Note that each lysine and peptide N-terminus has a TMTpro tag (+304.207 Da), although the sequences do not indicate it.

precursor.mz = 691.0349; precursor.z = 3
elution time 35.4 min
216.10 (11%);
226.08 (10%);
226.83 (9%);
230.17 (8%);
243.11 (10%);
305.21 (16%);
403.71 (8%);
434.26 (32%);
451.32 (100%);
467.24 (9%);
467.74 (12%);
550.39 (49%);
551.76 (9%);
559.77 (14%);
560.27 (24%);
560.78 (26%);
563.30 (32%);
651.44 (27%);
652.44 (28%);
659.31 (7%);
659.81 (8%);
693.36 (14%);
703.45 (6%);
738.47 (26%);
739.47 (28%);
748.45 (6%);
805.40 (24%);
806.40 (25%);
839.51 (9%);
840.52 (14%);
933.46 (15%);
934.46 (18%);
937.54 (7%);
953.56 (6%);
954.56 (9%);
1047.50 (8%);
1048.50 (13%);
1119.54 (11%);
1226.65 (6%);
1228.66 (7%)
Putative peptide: EEQNQNANTSTVK, 99%
Precursor error: -0.5 ppm
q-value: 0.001
Protein match: Uncharacterized protein (Bd2005, Q6MLK3)
Location: 23-35
Taxon: Bdellovibrio bacteriovorus
Order not shown by the fragments: Q3-N4
Peak assignments:
216.10 (11%) (int NT);
226.08 (10%) (unknown);
226.83 (9%) (unknown);
230.17 (8%) (unknown);
243.11 (10%) (int QN);
305.21 (16%) (intact tag);
403.71 (8%) (unknown);
434.26 (32%) (b1);
451.32 (100%) (y1);
467.24 (9%) (unknown);
467.74 (12%) (unknown);
550.39 (49%) (y2);
551.76 (9%) (unknown);
559.77 (14%) (unknown);
560.27 (24%) (unknown);
560.78 (26%) (unknown);
563.30 (32%) (b2);
651.44 (27%) (y3);
652.44 (28%) (unknown);
659.31 (7%) (unknown);
659.81 (8%) (unknown);
693.36 (14%) (unknown);
703.45 (6%) (unknown);
738.47 (26%) (y4);
739.47 (28%) (unknown);
748.45 (6%) (unknown);
805.40 (24%) (b4);
806.40 (25%) (unknown);
839.51 (9%) (y5);
840.52 (14%) (unknown);
933.46 (15%) (b5);
934.46 (18%) (unknown);
937.54 (7%) (unknown);
953.56 (6%) (y6);
954.56 (9%) (unknown);
1047.50 (8%) (b6);
1048.50 (13%) (unknown);
1119.54 (11%) (unknown);
1226.65 (6%) (unknown);
1228.66 (7%) (unknown)

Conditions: Digestion enzyme: trypsin. What were the spectra measured on? Orbitrap Fusion Lumos.